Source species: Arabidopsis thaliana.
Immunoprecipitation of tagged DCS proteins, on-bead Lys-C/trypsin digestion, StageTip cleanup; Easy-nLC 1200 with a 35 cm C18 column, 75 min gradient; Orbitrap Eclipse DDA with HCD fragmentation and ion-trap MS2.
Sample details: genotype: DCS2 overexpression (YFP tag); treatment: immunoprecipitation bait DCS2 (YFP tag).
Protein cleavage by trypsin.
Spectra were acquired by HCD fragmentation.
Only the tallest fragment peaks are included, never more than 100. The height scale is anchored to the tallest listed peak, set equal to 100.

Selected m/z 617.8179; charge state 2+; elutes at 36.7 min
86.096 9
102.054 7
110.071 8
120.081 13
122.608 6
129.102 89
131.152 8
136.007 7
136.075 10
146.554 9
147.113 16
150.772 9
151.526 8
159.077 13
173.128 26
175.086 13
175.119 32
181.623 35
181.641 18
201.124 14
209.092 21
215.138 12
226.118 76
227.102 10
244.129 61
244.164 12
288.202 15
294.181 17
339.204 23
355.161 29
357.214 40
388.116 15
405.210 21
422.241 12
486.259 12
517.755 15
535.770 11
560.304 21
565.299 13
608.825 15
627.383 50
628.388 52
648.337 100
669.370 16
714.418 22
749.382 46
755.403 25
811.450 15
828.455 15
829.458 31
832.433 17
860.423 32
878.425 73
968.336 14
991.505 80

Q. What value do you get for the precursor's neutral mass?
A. It comes to 1233.621 Da, via (m/z − 1.00728) × 2.

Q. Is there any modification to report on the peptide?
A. None.

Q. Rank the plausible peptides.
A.
- DKIETPEQFK [0.99]

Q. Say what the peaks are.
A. imm L/I (86.096), imm E (102.054), imm F (120.081), y1-H2O (129.102), y1 (147.113), b2-H2O (226.118), b2-NH3 (227.102), b2 (244.129), y2 (294.181), b3-H2O (339.204), internal PEQ (355.161), b3 (357.214), y3-NH3 (405.210), y3 (422.241), b4 (486.259), y9++ (560.304), y5 (648.337), y6 (749.382), y7-H2O (860.423), y7 (878.425), y8 (991.505)